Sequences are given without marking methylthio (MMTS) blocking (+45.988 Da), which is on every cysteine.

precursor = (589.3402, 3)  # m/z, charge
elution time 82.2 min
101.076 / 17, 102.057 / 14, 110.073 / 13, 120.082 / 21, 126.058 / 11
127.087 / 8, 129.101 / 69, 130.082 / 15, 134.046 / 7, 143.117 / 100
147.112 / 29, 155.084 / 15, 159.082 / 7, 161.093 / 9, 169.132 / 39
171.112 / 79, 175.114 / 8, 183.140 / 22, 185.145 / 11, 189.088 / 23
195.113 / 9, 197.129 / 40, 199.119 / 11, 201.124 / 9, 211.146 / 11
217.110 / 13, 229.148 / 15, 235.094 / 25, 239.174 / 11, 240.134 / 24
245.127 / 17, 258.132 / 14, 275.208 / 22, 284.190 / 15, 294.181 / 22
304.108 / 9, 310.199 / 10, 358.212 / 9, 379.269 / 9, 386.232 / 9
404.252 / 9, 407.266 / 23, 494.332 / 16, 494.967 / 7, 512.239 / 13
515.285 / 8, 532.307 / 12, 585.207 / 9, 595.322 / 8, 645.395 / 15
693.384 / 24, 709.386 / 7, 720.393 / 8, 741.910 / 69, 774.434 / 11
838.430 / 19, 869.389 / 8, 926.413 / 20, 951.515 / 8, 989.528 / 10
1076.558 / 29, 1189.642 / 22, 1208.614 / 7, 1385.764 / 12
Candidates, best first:
1) GLLPPVISSQELQEKK: 99%
Precursor mass error: +0.1 ppm; Explained intensity: 48%; Bonds covered: 12 of 15; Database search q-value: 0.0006; Residues whose order the peaks leave open: G1-L2, P5-V6, S9-Q10
Matched peaks: 129.101 (y1-H2O), 143.117 (a2), 147.112 (y1), 171.112 (b2), 275.208 (y2), 294.181 (int. PPV), 404.252 (y3), 407.266 (int. LPPV), 515.285 (y4-NH3), 532.307 (y4), 595.322 (y10^2+), 645.395 (y5), 693.384 (y12^2+), 741.910 (y13^2+), 774.434 (y6), 989.528 (y8), 1076.558 (y9), 1189.642 (y10), 1385.764 (y12)

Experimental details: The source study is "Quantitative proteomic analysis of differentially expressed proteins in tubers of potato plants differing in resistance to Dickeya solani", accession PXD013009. Sample organism: Solanum tuberosum. Conditions of this sample: material: tuber tissue. enzyme=trypsin. The mass spectrometer used for acquisition was Q Exactive.